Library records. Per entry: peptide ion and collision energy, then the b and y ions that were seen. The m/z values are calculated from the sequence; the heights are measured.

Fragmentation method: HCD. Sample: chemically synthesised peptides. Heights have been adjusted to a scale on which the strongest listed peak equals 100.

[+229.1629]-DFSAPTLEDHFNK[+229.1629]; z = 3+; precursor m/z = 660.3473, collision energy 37
-----
345.20 <16.0> b1
376.28 <28.0> y1
387.73 <29.0> y4 2+
445.24 <9.0> y5 2+
490.32 <82.0> y2
492.27 <12.0> b2
509.76 <4.0> y6 2+
566.30 <4.0> y7 2+
579.30 <34.0> b3
616.83 <1.0> y8 2+
637.39 <94.0> y3
650.33 <100.0> b4
665.35 <12.0> y9 2+
671.83 <15.0> b10 2+
700.87 <2.0> y10 2+
744.39 <2.0> y11 2+
745.36 <3.0> b11 2+
747.39 <5.0> b5
774.45 <24.0> y4
802.38 <3.0> b12 2+
817.92 <2.0> y12 2+
848.44 <40.0> b6
889.47 <16.0> y5
961.52 <12.0> b7
1018.52 <11.0> y6
1090.56 <13.0> b8
1131.60 <2.0> y7
1205.59 <48.0> b9
1232.65 <2.0> y8
1329.70 <6.0> y9
-----

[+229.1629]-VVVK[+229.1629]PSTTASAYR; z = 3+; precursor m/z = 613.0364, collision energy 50
-----
175.12 <81.0> y1
329.24 <100.0> b1
338.18 <9.0> y2
409.22 <6.0> y3
428.31 <75.0> b2
442.82 <35.0> b4 2+
496.25 <8.0> y4
527.38 <32.0> b3
534.86 <7.0> b6 2+
567.29 <9.0> y5
585.39 <7.0> b7 2+
635.91 <7.0> b8 2+
668.34 <7.0> y6
671.43 <2.0> b9 2+
769.38 <4.0> y7
856.42 <5.0> y8
884.63 <1.0> b4
953.47 <28.0> y9
1310.73 <1.0> y10
-----

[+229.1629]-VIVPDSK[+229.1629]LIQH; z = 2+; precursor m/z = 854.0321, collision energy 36
-----
156.08 <54.0> y1
284.14 <4.0> y2
329.24 <84.0> b1
397.22 <3.0> y3
442.32 <100.0> b2
510.30 <3.0> y4
541.39 <66.0> b3
583.84 <6.0> y8 2+
599.38 <19.0> b7 2+
655.93 <37.0> b8 2+
712.47 <34.0> b9 2+
753.47 <20.0> b5
776.50 <36.0> b10 2+
867.56 <3.0> y5
954.59 <24.0> y6
1166.67 <44.0> y8
1197.76 <3.0> b7
1265.74 <8.0> y9
1310.84 <3.0> b8
1378.83 <8.0> y10
-----

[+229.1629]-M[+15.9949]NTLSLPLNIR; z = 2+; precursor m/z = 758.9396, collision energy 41
-----
175.12 <100.0> y1
288.20 <20.5> y2
377.21 <8.2> b1
402.25 <11.0> y3
491.25 <4.1> b2
515.33 <5.5> y4
592.30 <8.2> b3
612.38 <60.3> y5
725.47 <21.9> y6
792.41 <20.5> b5
812.50 <46.6> y7
905.50 <16.4> b6
925.58 <54.8> y8
1026.63 <24.7> y9
1140.67 <49.3> y10
-----

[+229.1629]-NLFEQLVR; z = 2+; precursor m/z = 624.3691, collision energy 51
-----
175.12 <87.0> y1
274.19 <10.0> y2
344.21 <96.0> b1
387.27 <6.0> y3
457.30 <100.0> b2
515.33 <11.0> y4
604.37 <53.0> b3
644.37 <3.0> y5
733.41 <42.0> b4
791.44 <4.0> y6
861.47 <9.0> b5
904.53 <2.0> y7
-----